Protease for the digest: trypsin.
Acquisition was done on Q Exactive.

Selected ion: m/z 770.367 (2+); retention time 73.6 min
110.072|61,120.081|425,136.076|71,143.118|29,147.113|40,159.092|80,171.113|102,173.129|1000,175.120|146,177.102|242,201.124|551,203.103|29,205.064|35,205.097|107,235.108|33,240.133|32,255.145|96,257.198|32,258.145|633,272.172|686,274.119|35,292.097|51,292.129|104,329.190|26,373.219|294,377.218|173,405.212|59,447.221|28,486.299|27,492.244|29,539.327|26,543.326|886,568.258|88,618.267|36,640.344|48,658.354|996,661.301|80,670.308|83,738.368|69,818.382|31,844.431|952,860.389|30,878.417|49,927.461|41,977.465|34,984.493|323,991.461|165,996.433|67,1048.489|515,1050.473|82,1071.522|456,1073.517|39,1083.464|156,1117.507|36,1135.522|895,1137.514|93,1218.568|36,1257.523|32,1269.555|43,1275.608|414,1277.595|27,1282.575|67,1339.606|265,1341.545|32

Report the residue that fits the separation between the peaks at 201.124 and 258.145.
A difference of 57.021 is observed; it matches glycine (G), residue mass 57.021.

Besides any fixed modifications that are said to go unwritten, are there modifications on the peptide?
Yes, record oxidation on M7 and deamidation on N9.

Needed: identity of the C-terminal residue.
Arginine, R.

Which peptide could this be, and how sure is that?
SLGFSGM(+15.99)WN(+0.98)GLTPR (0.99)

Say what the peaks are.
a2 (173.13) | y6 (658.35) | y7 (844.43) | y10 (1135.52) | y5 (543.33) | y2 (272.17) | b3 (258.15) | b2 (201.12) | y9 (1048.49) | y10-64 (1071.52) | immonium F (120.08) | y12-64 (1275.61) | y9-64 (984.49) | y3 (373.22) | y12 (1339.61) | internal-GF-28 (177.10) | a4 (377.22) | y8 (991.46) | y1 (175.12) | internal-GF (205.10) | internal-GFS (292.13) | internal-LG (171.11) | y2-17 (255.15) | y10^2+ (568.26) | y12^2+ (670.31) | y12-18^2+ (661.30) | immonium W (159.09) | p-64^2+ (738.37) | y11 (1282.58) | b4 (405.21) | internal-SGM(+15.99) (292.10) | y6-18 (640.34) | y10-18 (1117.51) | internal-GFS-18 (274.12) | internal-GM(+15.99) (205.06) | internal-FS (235.11) | b3-18 (240.13) | b8-64 (818.38) | internal-LG-28 (143.12) | b5 (492.24) | y4 (486.30)